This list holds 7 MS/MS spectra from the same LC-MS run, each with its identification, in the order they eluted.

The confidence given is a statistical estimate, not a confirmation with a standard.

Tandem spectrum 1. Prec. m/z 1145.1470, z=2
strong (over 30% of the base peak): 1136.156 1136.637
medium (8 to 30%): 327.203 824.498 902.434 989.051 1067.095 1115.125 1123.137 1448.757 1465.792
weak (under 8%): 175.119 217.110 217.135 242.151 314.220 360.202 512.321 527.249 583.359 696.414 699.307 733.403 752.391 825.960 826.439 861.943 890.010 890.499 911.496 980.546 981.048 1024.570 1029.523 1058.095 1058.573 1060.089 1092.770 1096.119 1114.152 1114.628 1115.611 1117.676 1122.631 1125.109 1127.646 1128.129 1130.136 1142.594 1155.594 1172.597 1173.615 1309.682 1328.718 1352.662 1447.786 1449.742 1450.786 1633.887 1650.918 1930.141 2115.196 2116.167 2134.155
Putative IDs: {"AVAAPTKGKPPVPNSTVSARGQR": "high, 90%"}
Monoisotopic mass: 2288.2713 Da
Protein match: Treacle protein (Tcof1, O08784)
Residues: 708-730
Peak assignments: y1 (175.119), b3 (242.151), internal KGK (314.220), internal PTK (327.203), y3 (360.202), internal PTKGK (512.321), b8 (696.414), y14++ (733.403), b9 (824.498), y16++ (825.960), y17++ (890.010), y19-NH3++ (980.546), y19-NH3++ iso1 (981.048), y19++ (989.051), y20++ (1024.570), b22++ (1058.095), y21++ (1060.089), b12 (1117.676), precursor-H2O++ (1136.156), precursor-NH3++ (1136.637), y11-NH3 (1155.594), y11 (1172.597), y14-H2O (1447.786), y14-NH3 (1448.757), y14 (1465.792), y16-NH3 (1633.887), y16 (1650.918), b22 (2115.196)

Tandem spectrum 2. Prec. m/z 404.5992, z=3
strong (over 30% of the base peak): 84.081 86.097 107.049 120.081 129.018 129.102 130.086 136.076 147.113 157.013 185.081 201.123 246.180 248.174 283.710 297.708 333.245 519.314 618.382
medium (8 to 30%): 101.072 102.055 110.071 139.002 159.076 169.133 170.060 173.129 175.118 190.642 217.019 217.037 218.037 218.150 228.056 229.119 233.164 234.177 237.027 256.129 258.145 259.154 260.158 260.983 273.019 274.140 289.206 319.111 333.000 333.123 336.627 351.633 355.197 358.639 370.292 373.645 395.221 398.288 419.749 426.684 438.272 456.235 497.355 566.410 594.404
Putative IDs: {"RKLPVVSSVVK": "very high, 99%"}
Monoisotopic mass: 1210.7761 Da
Protein match: Zinc finger CCCH domain-containing protein 14 (Zc3h14, Q8BJ05)
Residues: 294-304
Peak assignments: Imm-K-NH3 (84.081), Imm-L/I (86.097), y1-H2O (129.102), y1-NH3 (130.086), y1 (147.113), y3++ (173.129), b3-H2O++ (190.642), y2 (246.180), b4++ (248.174), internal VSS-H2O (256.129), y5++ (260.158), internal VSS (274.140), b5++ (297.708), a3 (370.292), b3 (398.288), y5 (519.314), a5 (566.410), b5 (594.404), y6 (618.382)

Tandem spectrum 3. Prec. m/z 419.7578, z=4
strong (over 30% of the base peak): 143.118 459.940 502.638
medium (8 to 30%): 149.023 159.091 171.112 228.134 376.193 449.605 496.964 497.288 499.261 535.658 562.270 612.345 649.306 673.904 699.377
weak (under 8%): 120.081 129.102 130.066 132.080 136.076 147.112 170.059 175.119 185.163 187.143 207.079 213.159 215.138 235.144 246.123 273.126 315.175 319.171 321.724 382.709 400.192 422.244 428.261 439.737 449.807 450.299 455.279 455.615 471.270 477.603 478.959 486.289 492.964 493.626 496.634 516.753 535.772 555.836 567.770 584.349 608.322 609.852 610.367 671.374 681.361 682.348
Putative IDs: {"AVAAPRPDRLVNRLK": "high, 95%"}
Monoisotopic mass: 1675.0006 Da
Protein match: Cold shock domain-containing protein E1 (Csde1, Q91W50)
Residues: 744-758
Peak assignments: y1-H2O (129.102), a2 (143.118), y1 (147.112), b2 (171.112), y11+++ (455.279), y11+++ iso1 (455.615), y12+++ (478.959), y13+++ (502.638), y14+++ (535.658), y9++ (555.836), y11-NH3++ (673.904)

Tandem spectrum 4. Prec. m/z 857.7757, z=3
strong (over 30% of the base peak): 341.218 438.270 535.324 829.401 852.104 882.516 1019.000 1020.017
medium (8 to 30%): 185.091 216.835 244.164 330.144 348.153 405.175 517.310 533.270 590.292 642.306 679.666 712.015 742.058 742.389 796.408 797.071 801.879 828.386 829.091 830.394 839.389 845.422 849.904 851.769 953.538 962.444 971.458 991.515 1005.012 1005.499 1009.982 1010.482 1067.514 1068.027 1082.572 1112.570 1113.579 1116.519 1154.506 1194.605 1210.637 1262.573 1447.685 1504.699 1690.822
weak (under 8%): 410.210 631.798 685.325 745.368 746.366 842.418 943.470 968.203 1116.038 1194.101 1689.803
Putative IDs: {"SPYGKGPPFNQERGPSSHLPPPPK": "high, 90%"}
Monoisotopic mass: 2570.3030 Da
Protein match: Protein PRRC2C (Prrc2c, Q3TLH4)
Residues: 389-412
Peak assignments: b2 (185.091), y2 (244.164), b3-H2O (330.144), y3 (341.218), b3 (348.153), b4 (405.175), y4 (438.270), b5 (533.270), y5 (535.324), b6 (590.292), y21+++ (742.058), y21+++ iso1 (742.389), y22+++ (796.408), precursor-H2O+++ (851.769), precursor-NH3+++ (852.104), b18++ (962.444), y18++ (991.515), b19-H2O++ (1009.982), b19-NH3++ (1010.482), b19++ (1019.000), y19++ (1020.017), b20++ (1067.514), y21++ (1112.570), b21++ (1116.038), y22++ (1194.101), y22++ iso1 (1194.605)

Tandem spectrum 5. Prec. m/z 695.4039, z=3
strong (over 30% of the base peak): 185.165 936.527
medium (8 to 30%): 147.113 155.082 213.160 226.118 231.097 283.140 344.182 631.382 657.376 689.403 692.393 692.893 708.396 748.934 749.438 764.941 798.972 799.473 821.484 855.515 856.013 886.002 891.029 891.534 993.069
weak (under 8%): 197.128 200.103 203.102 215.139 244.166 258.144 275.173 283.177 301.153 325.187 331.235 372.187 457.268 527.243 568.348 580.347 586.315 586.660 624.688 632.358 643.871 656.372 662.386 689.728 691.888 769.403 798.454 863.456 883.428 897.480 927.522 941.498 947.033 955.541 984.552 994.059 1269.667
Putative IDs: {"VLTELLEQERLKATEAIK": "very high, 99%"}
Monoisotopic mass: 2083.1889 Da
Protein match: Treacle protein (Tcof1, O08784)
Residues: 1162-1179
Peak assignments: y1 (147.113), a2 (185.165), internal LT-H2O (197.128), internal TE-CO (203.102), b2 (213.160), internal LT (215.139), internal TE (231.097), y3 (331.235), internal LTE (344.182), internal LTEL (457.268), y16+++ (624.688), y6 (632.358), y11++ (643.871), precursor-H2O+++ (689.403), precursor-NH3+++ (689.728), y12++ (708.396), y13++ (764.941), b7 (798.454), y14++ (821.484), y15++ (886.002), y16-H2O++ (927.522), y16++ (936.527), y17-NH3++ (984.552), y17++ (993.069)

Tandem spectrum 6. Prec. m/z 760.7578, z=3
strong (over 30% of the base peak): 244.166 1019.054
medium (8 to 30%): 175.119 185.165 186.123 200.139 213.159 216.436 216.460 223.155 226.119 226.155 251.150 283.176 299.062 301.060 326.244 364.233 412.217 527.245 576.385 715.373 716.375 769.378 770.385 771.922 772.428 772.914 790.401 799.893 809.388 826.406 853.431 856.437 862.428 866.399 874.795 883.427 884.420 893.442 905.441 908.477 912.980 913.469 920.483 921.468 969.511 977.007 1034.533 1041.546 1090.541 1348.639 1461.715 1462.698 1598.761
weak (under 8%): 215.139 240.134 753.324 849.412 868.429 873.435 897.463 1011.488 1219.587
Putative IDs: {"VLLLHLEEGKDLEYRLDPK": "high, 90%"}
Monoisotopic mass: 2279.2525 Da
Protein match: Unconventional myosin-Va (Myo5a, Q99104)
Residues: 37-55
Peak assignments: a2 (185.165), b2 (213.159), y2-H2O (226.155), y2 (244.166), b3 (326.244), internal LLH (364.233), b5 (576.385), y7 (920.483), y15++ (921.468), y16-NH3++ (969.511), b17++ (1019.054)

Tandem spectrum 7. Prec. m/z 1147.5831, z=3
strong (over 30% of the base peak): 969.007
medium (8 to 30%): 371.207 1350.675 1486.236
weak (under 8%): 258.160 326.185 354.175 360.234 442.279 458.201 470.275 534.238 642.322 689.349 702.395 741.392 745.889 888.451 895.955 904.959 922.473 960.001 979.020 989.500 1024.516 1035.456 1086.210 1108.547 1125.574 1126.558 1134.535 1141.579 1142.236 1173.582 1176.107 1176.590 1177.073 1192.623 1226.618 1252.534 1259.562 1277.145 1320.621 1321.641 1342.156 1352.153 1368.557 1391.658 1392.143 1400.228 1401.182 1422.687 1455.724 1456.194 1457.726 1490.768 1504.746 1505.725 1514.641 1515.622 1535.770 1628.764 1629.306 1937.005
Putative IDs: {"LAWVGDVFTTTPTDPRPLTSPLRQAADEEEK": "high, 90%"}
Monoisotopic mass: 3439.7260 Da
Protein match: Protein PRRC2A (Prrc2a, Q7TSC1)
Residues: 789-819
Peak assignments: b3 (371.207), a4 (442.279), internal WVGD (458.201), b4 (470.275), y4 (534.238), b6 (642.322), b7 (741.392), b8 (888.451), y17-H2O++ (960.001), y17++ (969.007), b9 (989.500), y29+++ (1086.210), y20++ (1125.574), precursor-H2O+++ (1141.579), b11-H2O (1173.582), y21++ (1176.107), y22++ (1226.618), y23++ (1277.145), y24-NH3++ (1342.156), y24++ (1350.675), y26++ (1457.726), y27++ (1486.236), b14 (1504.746), y28++ (1535.770), y17 (1937.005)

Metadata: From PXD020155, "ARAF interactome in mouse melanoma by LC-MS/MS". Sample: Mus musculus. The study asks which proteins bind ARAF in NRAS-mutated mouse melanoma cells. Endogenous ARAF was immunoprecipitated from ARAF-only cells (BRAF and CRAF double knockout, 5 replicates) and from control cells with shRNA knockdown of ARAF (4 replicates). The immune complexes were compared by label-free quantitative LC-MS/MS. Sample details: strain: NRAS-mutated mouse melanoma cells; material: cultured melanoma cells; medium: HAM F-12 with 10% fetal bovine serum; extract: anti-ARAF immunoprecipitation, on-bead tryptic digest. The sample was digested using trypsin. Spectra were recorded on Q Exactive HF-X using HCD fragmentation.